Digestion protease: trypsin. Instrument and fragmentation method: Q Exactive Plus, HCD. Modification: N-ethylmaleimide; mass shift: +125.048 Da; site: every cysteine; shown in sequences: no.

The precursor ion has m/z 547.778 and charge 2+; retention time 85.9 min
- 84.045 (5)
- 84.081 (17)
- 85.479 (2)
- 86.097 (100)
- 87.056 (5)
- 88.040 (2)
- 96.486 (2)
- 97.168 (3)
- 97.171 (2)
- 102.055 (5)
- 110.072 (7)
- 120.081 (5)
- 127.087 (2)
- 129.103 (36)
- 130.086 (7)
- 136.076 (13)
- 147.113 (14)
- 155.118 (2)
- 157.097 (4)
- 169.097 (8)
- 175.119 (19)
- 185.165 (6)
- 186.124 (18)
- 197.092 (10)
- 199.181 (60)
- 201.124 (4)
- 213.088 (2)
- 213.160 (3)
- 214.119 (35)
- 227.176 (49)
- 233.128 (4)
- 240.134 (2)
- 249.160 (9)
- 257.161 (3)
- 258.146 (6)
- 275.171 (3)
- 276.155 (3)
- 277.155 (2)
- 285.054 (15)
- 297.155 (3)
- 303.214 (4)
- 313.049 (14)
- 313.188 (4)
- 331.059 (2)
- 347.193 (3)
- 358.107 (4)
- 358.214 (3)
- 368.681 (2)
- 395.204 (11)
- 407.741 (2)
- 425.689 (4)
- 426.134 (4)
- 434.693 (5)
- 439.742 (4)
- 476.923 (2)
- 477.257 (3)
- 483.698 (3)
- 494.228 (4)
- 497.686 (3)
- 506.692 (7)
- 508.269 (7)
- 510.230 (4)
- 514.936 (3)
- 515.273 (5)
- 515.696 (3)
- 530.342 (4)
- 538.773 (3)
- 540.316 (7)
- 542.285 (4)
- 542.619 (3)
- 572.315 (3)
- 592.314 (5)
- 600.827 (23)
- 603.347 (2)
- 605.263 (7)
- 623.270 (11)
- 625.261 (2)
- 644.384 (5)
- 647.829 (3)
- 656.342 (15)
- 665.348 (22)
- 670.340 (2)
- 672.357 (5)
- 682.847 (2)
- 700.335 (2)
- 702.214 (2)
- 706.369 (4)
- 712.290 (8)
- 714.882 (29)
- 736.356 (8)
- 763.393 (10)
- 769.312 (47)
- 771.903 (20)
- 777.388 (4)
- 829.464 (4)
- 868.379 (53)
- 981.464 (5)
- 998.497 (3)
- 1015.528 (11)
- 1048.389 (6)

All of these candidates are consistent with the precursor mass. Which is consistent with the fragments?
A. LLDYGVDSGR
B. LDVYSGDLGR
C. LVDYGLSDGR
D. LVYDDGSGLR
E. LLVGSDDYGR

E fits best.

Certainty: 99%
Ions assigned: Imm-L/I 86.097; Imm-D 88.040; int. VG-CO 129.103; Imm-Y 136.076; int. VG 157.097; y1 175.119; int. LV-CO 185.165; a2 199.181; int. LV 213.160; b2 227.176; y3 395.204; y8-H2O++ 425.689; y8++ 434.693; y4 510.230; p-H2O++ 538.773; y5 625.261; y6 712.290; y7 769.312; y8 868.379; y9 981.464
Probably mixed in: CELEM(ox)AEK (2+), giving y1 147.113; y2 276.155; y3 347.193; b2 358.107; y4 494.228; y5 623.270; y6 736.356